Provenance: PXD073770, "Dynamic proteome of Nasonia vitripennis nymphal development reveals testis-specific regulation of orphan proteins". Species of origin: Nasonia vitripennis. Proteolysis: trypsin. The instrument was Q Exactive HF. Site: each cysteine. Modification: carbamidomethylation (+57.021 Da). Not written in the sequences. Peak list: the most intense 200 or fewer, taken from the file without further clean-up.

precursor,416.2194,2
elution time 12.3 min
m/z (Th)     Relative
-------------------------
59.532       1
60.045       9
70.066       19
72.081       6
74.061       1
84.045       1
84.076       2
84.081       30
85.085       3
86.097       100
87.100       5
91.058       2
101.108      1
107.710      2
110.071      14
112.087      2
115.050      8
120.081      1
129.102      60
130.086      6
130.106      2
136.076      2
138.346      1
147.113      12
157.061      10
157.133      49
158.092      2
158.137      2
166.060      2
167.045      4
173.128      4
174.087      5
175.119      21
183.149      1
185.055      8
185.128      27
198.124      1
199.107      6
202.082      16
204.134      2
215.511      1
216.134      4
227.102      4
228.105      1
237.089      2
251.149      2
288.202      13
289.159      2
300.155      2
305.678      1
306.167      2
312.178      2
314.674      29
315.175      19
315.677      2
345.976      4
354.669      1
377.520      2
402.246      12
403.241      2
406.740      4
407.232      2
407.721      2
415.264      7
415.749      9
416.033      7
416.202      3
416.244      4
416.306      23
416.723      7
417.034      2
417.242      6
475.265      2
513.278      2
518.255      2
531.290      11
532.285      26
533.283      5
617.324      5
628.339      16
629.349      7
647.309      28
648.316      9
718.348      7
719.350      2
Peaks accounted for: 175.119 [y1 +R] | 475.265 [y4 +SNV] | 532.285 [y5 +G] | 647.309 [y6 +D] | 718.348 [y7 +A] | 185.128 [b2 +LA] | 300.155 [b3 +D] | 158.092 [y1-NH3] | 157.133 [a2] | 174.087 [internal SN-CO] | 202.082 [internal SN] | 60.045 [immonium S] | 72.081 [immonium V] | 86.097 [immonium L/I] | 112.087 [immonium R-NH3] | 87.100 [immonium L/I M+1] | 158.137 [a2 M+1] | 533.283 [y5 M+1] | 648.316 [y6 M+1] | 719.350 [y7 M+1]
Assignment: LADGSNVR
Chance of being right: 99%
Modifications: none; Mass error: -0.5 ppm; Share of listed intensity explained: 43%; Protein match: NSFL1 cofactor p47 (100116785, A0A7M7G2F7); Residues: 319-326; Organism: Nasonia vitripennis; Observed mass: 830.424 Da; Order not fixed by the main ion series: S5-V7